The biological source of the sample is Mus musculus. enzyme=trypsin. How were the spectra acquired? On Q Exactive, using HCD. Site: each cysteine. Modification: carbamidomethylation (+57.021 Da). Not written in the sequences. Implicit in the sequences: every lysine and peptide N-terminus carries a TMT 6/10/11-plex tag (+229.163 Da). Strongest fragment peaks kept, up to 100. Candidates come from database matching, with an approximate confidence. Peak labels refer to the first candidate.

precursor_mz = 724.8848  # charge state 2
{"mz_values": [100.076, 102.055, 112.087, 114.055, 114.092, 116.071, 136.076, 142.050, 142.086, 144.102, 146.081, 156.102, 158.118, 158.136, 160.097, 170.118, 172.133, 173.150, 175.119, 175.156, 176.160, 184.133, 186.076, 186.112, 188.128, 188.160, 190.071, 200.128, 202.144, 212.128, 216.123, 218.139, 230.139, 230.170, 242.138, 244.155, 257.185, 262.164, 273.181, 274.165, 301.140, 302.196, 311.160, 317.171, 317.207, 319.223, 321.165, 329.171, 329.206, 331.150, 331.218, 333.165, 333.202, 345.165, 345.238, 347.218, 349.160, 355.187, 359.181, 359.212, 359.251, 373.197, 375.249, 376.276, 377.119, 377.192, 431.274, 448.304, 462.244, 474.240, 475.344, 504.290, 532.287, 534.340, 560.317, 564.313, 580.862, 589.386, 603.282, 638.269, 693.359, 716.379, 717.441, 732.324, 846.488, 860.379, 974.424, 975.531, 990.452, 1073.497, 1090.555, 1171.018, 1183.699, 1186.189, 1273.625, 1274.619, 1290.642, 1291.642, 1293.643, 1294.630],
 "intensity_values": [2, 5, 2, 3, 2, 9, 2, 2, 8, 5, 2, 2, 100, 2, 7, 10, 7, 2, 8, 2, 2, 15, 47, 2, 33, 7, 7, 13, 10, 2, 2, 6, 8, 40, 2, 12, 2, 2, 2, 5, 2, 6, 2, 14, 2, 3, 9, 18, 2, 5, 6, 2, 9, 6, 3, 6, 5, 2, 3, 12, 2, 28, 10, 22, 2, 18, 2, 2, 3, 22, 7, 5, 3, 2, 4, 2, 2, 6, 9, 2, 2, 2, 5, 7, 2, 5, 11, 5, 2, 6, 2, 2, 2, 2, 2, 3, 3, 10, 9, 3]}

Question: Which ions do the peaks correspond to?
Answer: 102.055 is imm E, 230.170 is tag ion, 331.218 is a1, 359.212 is b1, 359.251 is y1-17, 376.276 is y1, 474.240 is b2, 475.344 is y2, 589.386 is y3, 603.282 is b3, 717.441 is y4, 732.324 is b4, 846.488 is y5, 860.379 is b5, 974.424 is b6, 975.531 is y6, 1073.497 is b7, 1090.555 is y7

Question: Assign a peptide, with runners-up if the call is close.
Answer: EDEEQNVK - 0.99

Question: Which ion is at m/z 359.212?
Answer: The ion at m/z 359.212 is b1, corresponding to the first residue (E), charge 1+.

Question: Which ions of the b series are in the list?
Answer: b1, b2, b3, b4, b5, b6 and b7.

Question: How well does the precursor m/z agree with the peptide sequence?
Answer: The mass error is -0.7 ppm, as the calculated m/z is 724.8853.

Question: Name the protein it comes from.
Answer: Coiled-coil domain-containing protein 93 (Ccdc93, Q7TQK5), residues 19 to 26.